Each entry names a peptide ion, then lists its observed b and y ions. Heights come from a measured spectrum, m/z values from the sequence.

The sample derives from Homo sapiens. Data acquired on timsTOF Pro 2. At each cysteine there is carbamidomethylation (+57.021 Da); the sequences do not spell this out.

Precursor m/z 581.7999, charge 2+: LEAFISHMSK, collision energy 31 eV
243.134 <78%> <b2>
314.171 <15%> <b3>
365.185 <40%> <y3>
461.239 <100%> <b4>
502.244 <77%> <y4>
574.324 <10%> <b5>
589.276 <79%> <y5>
661.356 <28%> <b6>
702.360 <34%> <y6>
798.414 <15%> <b7>
849.429 <24%> <y7>
920.466 <90%> <y8>
1049.508 <60%> <y9>

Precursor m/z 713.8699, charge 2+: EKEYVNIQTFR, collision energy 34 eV
258.145 <47%> <b2>
387.187 <42%> <b3>
423.235 <50%> <y3>
550.251 <40%> <b4>
551.294 <31%> <y4>
649.319 <100%> <b5>
664.378 <81%> <y5>
763.362 <18%> <b6>
778.421 <60%> <y6>
876.446 <9%> <b7>
877.489 <71%> <y7>
1004.505 <54%> <b8>
1040.552 <62%> <y8>
1169.595 <34%> <y9>

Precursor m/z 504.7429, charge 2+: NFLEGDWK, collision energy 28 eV
262.119 <13%> <b2>
333.192 <40%> <y2>
375.203 <3%> <b3>
448.219 <10%> <y3>
504.245 <5%> <b4>
505.241 <18%> <y4>
634.283 <80%> <y5>
676.294 <7%> <b6>
747.367 <100%> <y6>
894.436 <13%> <y7>

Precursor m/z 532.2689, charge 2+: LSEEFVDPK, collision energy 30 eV
244.166 <38%> <y2>
359.193 <40%> <y3>
458.261 <36%> <y4>
459.209 <32%> <b4>
605.329 <56%> <y5>
705.345 <22%> <b6>
734.372 <75%> <y6>
863.415 <100%> <y7>
950.447 <78%> <y8>